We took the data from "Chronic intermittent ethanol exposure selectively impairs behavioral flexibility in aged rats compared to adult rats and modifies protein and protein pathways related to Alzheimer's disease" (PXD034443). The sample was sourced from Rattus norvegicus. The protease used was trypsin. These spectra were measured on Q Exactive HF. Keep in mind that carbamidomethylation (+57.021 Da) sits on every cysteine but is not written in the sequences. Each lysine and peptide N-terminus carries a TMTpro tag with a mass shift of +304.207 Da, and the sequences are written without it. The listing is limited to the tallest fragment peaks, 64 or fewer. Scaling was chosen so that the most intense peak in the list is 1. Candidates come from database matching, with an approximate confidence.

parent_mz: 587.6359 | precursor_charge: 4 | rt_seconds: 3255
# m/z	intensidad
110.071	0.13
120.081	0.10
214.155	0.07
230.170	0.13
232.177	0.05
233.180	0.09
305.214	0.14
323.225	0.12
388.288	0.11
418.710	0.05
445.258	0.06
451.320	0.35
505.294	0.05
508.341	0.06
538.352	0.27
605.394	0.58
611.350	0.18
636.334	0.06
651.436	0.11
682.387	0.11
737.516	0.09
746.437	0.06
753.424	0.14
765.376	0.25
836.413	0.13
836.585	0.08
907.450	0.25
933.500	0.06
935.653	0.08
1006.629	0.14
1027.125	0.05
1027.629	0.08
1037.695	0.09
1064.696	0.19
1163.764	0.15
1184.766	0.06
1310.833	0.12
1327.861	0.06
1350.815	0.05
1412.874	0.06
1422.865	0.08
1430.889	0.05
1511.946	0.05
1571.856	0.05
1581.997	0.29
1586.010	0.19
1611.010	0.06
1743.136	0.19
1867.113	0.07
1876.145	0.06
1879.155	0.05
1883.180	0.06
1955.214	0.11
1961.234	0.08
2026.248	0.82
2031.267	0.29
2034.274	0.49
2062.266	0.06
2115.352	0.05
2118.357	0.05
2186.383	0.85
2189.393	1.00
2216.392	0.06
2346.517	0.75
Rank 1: KVVEVFKPGK
Match confidence: 0.99
Not ruled out: none found
PTMs: only the fixed ones
Chemical formula: C86[13C]28H191N17[15N]8O25
Calculated monoisotopic mass: 2346.5145 Da
Share of listed intensity explained: 23%
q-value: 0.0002
Species: Rattus norvegicus
Order not shown by the fragments: none
Fragment ions:
451.320: y1 +K
508.341: y2 +G
605.394: y3 +P
1037.695: y4 +K
1184.766: y5 +F
1412.874: y7 +EV
1511.946: y8 +V
1611.010: y9 +V
737.516: b1 +K
836.585: b2 +V
935.653: b3 +V
1064.696: b4 +E
1163.764: b5 +V
1310.833: b6 +F
1743.136: b7 +K
120.081: immonium F
305.214: cleaved tag